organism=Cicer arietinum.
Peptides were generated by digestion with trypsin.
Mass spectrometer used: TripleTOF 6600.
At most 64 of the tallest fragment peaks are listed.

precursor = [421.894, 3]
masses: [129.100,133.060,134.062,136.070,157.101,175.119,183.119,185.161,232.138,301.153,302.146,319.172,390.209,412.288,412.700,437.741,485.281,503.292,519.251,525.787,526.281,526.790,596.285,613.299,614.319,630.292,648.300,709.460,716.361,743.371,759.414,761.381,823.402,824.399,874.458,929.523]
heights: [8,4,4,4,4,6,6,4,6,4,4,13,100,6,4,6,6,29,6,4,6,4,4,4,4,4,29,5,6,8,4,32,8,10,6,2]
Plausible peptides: {"GKDFAELIASGR": "near certain, 99%"}
Theoretical neutral mass: 1262.6619 Da; Intensity explained: 71%; Bonds covered: 8 of 11; Neutral mass: 1262.660 Da
Peak labels:
y4+	390.209
b7+	761.381
y5+	503.292
b6+	648.300
y3+	319.172
b7-H2O+	743.371
y1+	175.119
y2+	232.138
b8++	437.741
y5-H2O+	485.281
b5+	519.251
b8+	874.458
b3+	301.153
y3-NH3+	302.146
b6-H2O+	630.292